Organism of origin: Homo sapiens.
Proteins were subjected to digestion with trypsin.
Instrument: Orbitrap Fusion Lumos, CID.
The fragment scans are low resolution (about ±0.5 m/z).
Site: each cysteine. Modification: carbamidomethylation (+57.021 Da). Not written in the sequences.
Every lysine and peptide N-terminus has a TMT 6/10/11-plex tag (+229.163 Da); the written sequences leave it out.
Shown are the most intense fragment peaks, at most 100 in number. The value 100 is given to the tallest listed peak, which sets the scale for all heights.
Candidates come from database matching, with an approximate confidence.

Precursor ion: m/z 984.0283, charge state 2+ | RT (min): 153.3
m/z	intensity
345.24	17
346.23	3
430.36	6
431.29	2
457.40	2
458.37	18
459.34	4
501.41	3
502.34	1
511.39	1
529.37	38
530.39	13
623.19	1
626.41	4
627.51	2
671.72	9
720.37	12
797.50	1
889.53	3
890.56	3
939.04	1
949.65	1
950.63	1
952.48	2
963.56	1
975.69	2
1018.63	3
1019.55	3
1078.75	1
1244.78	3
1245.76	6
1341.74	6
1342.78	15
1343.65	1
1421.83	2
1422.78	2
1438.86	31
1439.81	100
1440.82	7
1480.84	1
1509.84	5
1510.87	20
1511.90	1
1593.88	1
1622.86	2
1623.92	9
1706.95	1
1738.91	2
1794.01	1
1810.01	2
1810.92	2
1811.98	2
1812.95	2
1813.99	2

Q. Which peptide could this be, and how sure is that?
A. DIAPPPEECLQLLSR [99%]

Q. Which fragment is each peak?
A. y7 (889.53); y8 (1018.63); y10 (1244.78); y11 (1341.74); y11 2+ (671.72); y12 (1438.86); y12 2+ (720.37); y13 (1509.84); b1 (345.24); b2 (458.37); b3 (529.37); b4 (626.41); b7 (949.65); y12-NH3 (1421.83); b3-H2O (511.39); a2 (430.36); a3 (501.41); b2 iso1 (459.34); b3 iso1 (530.39); b4 iso1 (627.51); y12-NH3 iso1 (1422.78)

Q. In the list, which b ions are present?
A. b1, b2, b3, b4 and b7.

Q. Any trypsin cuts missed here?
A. No site was missed.

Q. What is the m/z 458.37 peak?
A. That peak, m/z 458.37, is b2: the first 2 residues (DI), charge 1+.

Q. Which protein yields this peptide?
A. Nuclear pore complex protein Nup88 (NUP88, Q99567), residues 553 to 567.